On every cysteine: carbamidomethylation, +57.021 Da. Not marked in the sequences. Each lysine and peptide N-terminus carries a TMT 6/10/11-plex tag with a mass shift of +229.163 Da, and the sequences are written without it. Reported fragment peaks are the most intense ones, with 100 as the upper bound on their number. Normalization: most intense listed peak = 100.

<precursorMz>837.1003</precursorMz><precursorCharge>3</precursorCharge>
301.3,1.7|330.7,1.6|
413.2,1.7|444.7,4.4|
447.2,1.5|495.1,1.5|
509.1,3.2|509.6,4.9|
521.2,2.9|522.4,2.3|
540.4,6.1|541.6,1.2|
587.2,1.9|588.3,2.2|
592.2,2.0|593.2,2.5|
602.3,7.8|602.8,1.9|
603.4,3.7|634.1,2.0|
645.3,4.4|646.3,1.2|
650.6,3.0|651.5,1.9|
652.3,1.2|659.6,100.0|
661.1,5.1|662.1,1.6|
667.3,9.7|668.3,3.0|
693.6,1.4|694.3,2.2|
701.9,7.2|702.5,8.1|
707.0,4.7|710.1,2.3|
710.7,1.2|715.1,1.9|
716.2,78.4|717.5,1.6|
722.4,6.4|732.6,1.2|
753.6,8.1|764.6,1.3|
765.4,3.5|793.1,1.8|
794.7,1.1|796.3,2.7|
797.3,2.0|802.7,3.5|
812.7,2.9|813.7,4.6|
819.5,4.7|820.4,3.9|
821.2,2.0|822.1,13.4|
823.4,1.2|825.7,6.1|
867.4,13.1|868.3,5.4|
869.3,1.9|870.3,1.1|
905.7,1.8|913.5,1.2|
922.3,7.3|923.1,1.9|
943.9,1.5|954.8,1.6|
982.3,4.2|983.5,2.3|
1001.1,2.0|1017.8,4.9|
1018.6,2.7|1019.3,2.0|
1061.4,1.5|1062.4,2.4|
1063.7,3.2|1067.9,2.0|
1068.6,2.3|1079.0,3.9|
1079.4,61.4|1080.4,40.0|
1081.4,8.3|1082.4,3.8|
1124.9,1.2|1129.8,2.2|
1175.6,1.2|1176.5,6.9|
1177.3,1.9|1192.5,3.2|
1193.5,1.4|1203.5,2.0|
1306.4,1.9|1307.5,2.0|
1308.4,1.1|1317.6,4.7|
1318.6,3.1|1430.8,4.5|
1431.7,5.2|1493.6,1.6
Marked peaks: y_6 at 667.3, y_7 at 796.3, y_8 at 867.4, y_9 at 982.3, y_10 at 1079.4, y_10^2 at 540.4, y_11 at 1192.5, b_4^2 at 444.7, b_5 at 1017.8, b_6 at 1203.5, b_7 at 1317.6, b_7^2 at 659.6, b_8 at 1430.8, b_8^2 at 716.2, b_10^2 at 822.1, y_6 isotope at 668.3, y_8 isotope at 868.3, y_9 isotope at 983.5, b_5 isotope at 1018.6, y_10 isotope at 1080.4, y_11 isotope at 1193.5, b_7 isotope at 1318.6
Proposed peptides:
#1 KTAEEWNIPDAEGYANSR - 99%
PTMs: only the fixed ones
Formula: C104[13C]8H171N27[15N]2O36
Precursor error: +5.6 ppm
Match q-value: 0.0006
From protein: Anaerobic ribonucleoside-triphosphate reductase (nrdD, P28903)
Position in protein: 245-262
Neutral mass: 2508.279 Da

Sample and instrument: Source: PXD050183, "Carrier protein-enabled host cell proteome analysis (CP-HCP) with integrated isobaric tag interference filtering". organism=Escherichia coli. Sample details: strain: DH5-alpha; material: cell lysate digest; medium: LB broth. Proteins were cut into peptides with trypsin. Fragmentation by CID; spectra measured on Orbitrap Fusion. Fragment tolerance: 0.5 m/z.